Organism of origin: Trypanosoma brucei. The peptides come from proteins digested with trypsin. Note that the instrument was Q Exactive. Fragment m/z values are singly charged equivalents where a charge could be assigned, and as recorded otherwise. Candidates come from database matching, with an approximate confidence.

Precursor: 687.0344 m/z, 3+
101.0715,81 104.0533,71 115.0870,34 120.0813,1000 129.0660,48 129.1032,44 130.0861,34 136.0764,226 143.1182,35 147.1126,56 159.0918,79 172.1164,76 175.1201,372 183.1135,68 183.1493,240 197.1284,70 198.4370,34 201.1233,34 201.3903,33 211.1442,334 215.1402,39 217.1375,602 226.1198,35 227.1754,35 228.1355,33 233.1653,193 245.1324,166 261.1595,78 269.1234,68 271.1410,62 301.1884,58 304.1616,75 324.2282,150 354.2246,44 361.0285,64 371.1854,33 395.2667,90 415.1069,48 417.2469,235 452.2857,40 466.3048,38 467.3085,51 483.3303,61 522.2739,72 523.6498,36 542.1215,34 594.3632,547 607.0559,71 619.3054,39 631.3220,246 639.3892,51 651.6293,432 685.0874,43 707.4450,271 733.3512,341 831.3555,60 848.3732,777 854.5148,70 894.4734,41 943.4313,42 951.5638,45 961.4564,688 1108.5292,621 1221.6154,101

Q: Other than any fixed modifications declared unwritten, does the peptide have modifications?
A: No reportable modification.

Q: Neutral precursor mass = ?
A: M = (m/z − 1.00728) × 3 = 2058.081 Da.

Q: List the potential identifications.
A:
* MLPLIAAQIFLDNSDLER | secure

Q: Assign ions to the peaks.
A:
m/z 175.1201: y1
m/z 304.1616: y2
m/z 417.2469: y3
m/z 619.3054: y5
m/z 733.3512: y6
m/z 848.3732: y7
m/z 961.4564: y8
m/z 1108.5292: y9
m/z 1221.6154: y10
m/z 245.1324: b2
m/z 639.3892: b6
m/z 951.5638: b9
m/z 831.3555: y7-NH3
m/z 217.1375: a2
m/z 183.1493: int(LP-CO)
m/z 211.1442: int(LP)
m/z 227.1754: int(LI)
m/z 233.1653: int(IF-CO)
m/z 261.1595: int(IF)
m/z 271.1410: int(AAQ)
m/z 324.2282: int(LPL)
m/z 395.2667: int(PLIA)
m/z 466.3048: int(PLIAA)
m/z 594.3632: int(PLIAAQ)
m/z 101.0715: Imm-Q
m/z 104.0533: Imm-M
m/z 120.0813: Imm-F

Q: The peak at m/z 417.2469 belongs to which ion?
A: Ion: y3. m/z: 417.2469. Corresponds to the last 3 residues (LER), charge 1+.

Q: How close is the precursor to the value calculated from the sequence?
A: The calculated m/z equals 687.0346; accordingly, the error equals -0.3 ppm.

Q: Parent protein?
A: Signal recognition particle subunit SRP72 (Tb10.61.0850, Q387W1), residues 415 to 432.